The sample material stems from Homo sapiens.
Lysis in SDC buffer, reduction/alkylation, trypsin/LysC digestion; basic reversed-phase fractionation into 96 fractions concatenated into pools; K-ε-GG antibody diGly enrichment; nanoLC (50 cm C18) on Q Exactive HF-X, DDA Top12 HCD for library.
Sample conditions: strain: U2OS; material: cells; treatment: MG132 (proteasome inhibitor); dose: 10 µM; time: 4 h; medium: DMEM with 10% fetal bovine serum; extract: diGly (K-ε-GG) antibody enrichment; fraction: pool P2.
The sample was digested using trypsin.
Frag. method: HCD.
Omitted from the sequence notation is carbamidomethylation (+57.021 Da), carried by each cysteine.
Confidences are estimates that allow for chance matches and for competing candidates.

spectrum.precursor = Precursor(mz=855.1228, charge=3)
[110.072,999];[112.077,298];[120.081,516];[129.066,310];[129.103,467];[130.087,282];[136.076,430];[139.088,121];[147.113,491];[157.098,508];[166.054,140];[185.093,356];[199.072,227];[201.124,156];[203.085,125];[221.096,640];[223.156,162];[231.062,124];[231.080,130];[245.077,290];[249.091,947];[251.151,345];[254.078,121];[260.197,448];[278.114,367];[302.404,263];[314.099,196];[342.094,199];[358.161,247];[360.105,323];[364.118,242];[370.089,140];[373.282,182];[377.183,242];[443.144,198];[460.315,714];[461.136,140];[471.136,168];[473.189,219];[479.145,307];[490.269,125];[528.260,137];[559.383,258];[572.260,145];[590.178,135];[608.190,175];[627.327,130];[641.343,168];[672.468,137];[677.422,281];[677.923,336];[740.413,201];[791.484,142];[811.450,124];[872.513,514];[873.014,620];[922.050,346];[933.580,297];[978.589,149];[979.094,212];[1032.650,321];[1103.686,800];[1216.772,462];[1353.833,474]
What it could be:
1. M(+15.99)TDDELVYNIHLAVNFLVSLLK, 0.99
Calculated monoisotopic mass: 2562.3404 Da | Cleavages seen: 17 of 21 | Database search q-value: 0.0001 | Observed mass: 2562.347 Da | Residues whose order the peaks leave open: M1-T2, Y8-I10, N15-F16
Peak annotations:
[110.072,999] Imm-H;[112.077,298] ?;[120.081,516] Imm-F;[129.066,310] ?;[129.103,467] y1-H2O;[130.087,282] y1-NH3;[136.076,430] Imm-Y;[139.088,121] ?;[147.113,491] y1;[157.098,508] ?;[166.054,140] ?;[185.093,356] b2-CH4SO;[199.072,227] ?;[201.124,156] internal-SL;[203.085,125] ?;[221.096,640] a2;[223.156,162] internal-IH-CO;[231.062,124] internal-DD;[231.080,130] b2-H2O;[245.077,290] internal-DE;[249.091,947] b2;[251.151,345] internal-IH;[254.078,121] ?;[260.197,448] y2;[278.114,367] internal-YN;[302.404,263] ?;[314.099,196] ?;[342.094,199] internal-DDE-H2O;[358.161,247] internal-DEL;[360.105,323] internal-DDE;[364.118,242] b3;[370.089,140] ?;[373.282,182] y3;[377.183,242] internal-VYN;[443.144,198] ?;[460.315,714] y4;[461.136,140] b4-H2O;[471.136,168] ?;[473.189,219] internal-DDEL;[479.145,307] b4;[490.269,125] internal-LVYN;[528.260,137] internal-YNIH;[559.383,258] y5;[572.260,145] ?;[590.178,135] b5-H2O;[608.190,175] b5;[627.327,130] ?;[641.343,168] ?;[672.468,137] y6;[677.422,281] y12++;[677.923,336] y12++ M+1;[740.413,201] ?;[791.484,142] ?;[811.450,124] ?;[872.513,514] y15++;[873.014,620] y15++ M+1;[922.050,346] y16++;[933.580,297] y8;[978.589,149] y17++;[979.094,212] y17++ M+1;[1032.650,321] y9;[1103.686,800] y10;[1216.772,462] y11;[1353.833,474] y12